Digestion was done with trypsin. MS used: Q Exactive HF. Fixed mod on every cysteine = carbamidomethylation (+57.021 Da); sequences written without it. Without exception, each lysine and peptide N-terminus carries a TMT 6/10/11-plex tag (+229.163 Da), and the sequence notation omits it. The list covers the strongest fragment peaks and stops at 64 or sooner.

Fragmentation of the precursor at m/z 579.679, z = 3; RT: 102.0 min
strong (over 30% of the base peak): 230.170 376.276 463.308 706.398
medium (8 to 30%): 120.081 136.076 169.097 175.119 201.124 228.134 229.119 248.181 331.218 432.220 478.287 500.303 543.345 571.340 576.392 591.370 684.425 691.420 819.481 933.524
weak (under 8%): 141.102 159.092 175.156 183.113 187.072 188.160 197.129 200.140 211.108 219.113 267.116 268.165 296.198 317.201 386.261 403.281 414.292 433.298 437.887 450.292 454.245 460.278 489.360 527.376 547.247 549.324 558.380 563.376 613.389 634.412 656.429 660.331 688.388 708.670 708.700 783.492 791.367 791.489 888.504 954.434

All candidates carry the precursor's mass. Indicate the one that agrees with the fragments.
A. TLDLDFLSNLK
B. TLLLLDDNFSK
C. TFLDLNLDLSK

The peptide is TFLDLNLDLSK (C).

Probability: 0.99
Assigned peaks: 120.081: Imm-F | 183.113: LS-H2O internal | 200.140: LN-CO internal | 201.124: LS internal | 228.134: LN internal | 229.119: LD internal | 230.170: intact tag | 331.218: b1+ | 376.276: y1+ | 450.292: a2+ | 460.278: b2-H2O+ | 463.308: y2+ | 478.287: b2+ | 558.380: y3-H2O+ | 563.376: a3+ | 576.392: y3+ | 591.370: b3+ | 688.388: b4-H2O+ | 691.420: y4+ | 706.398: b4+ | 791.489: a5+ | 819.481: b5+ | 933.524: b6+